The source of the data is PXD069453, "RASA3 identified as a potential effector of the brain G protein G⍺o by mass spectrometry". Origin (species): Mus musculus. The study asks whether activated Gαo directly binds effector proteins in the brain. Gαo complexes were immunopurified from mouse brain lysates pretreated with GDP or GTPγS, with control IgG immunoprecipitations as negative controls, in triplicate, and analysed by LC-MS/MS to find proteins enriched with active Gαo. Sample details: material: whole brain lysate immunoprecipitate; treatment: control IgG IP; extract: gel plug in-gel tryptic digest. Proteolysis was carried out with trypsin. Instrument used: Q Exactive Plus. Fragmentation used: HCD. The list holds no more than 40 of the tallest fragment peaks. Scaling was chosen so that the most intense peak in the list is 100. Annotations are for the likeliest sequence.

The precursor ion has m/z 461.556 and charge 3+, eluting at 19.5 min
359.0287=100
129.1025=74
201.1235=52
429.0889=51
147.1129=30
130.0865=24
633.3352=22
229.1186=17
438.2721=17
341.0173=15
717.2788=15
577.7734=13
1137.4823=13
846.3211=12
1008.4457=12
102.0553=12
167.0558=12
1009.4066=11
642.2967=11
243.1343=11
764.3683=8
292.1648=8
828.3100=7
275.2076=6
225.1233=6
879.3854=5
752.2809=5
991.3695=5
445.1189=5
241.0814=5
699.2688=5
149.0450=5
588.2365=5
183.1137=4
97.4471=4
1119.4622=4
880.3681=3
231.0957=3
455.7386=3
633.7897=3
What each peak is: 147.1129: y1 +K; 275.2076: y2 +K; 438.2721: y3 +Y; 455.7386: y7^2; 577.7734: y9^2 +ED; 642.2967: y10^2 +E; 229.1186: b2 +VE; 129.1025: y1-H2O; 130.0865: y1-NH3; 633.7897: y10-NH3^2; 201.1235: a2; 102.0553: E immonium
Call: VEEDSNRDYKK 99%
Mods: none
Protein: Protein phosphatase 1 regulatory subunit 12B (Ppp1r12b, Q8BG95)
Protein positions: 868-878
Neutral mass: 1381.646 Da